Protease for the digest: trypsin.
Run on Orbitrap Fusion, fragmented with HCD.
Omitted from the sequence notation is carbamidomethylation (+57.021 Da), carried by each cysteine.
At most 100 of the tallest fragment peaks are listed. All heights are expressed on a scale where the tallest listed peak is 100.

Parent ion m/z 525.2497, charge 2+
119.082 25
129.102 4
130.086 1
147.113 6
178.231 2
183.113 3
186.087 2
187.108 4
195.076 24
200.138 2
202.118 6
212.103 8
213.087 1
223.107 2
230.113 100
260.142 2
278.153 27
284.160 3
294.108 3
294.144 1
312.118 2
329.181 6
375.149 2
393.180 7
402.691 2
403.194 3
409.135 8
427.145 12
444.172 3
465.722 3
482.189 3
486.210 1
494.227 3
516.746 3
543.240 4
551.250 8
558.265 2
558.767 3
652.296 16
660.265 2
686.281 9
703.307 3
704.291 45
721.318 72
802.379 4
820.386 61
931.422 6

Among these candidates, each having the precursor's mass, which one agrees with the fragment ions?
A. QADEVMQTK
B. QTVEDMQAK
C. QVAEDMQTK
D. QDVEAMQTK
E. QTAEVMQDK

QTVEDMQAK, choice B.

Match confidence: probable
Also possible: TQVEDMQAK [unlikely]
Fragment assignments for the first candidate:
129.102: y1-18
130.086: y1-17
147.113: y1
200.138: y2-18
202.118: a2
212.103: b2-18
213.087: b2-17
230.113: b2
329.181: b3
686.281: b6-18
703.307: y6-18
704.291: b6
721.318: y6
802.379: y7-18
820.386: y7